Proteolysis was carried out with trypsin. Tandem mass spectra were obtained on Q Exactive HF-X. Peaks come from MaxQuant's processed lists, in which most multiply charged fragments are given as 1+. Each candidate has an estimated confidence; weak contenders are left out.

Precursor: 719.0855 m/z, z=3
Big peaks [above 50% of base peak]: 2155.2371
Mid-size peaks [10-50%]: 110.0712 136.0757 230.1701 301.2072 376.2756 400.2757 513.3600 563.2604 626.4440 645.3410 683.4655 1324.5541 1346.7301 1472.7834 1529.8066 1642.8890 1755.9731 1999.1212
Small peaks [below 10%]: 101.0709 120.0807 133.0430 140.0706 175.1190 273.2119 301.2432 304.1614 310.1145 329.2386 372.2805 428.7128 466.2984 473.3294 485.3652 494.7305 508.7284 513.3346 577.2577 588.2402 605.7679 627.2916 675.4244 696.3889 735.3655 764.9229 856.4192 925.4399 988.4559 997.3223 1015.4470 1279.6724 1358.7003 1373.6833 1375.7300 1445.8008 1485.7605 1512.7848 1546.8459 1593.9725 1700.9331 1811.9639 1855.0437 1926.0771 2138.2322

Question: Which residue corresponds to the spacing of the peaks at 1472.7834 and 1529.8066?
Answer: The observed gap, 57.0232, agrees with the residue mass of glycine (G), 57.0215.

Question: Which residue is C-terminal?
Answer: Arginine, R.

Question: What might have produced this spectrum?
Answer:
- [+229.1629]-AVILGPPGSGK[+229.1629]GTVC[+57.0215]QR, probability 0.99

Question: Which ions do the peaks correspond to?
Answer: 175.1190 -> y1; 1375.7300 -> y11; 1472.7834 -> y12; 1529.8066 -> y13; 1642.8890 -> y14; 1755.9731 -> y15; 1855.0437 -> y16; 301.2072 -> b1; 400.2757 -> b2; 513.3600 -> b3; 626.4440 -> b4; 683.4655 -> b5; 1593.9725 -> b13; 1358.7003 -> y11-NH3; 1512.7848 -> y13-NH3; 273.2119 -> a1; 372.2805 -> a2; 485.3652 -> a3; 2155.2371 -> precursor; 101.0709 -> imm. Q; 133.0430 -> imm. C(cam); 230.1701 -> whole tag

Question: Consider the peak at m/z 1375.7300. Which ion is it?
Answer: The m/z 1375.7300 peak is y11, meaning the last 11 residues (PGSGKGTVCQR), charge 1+.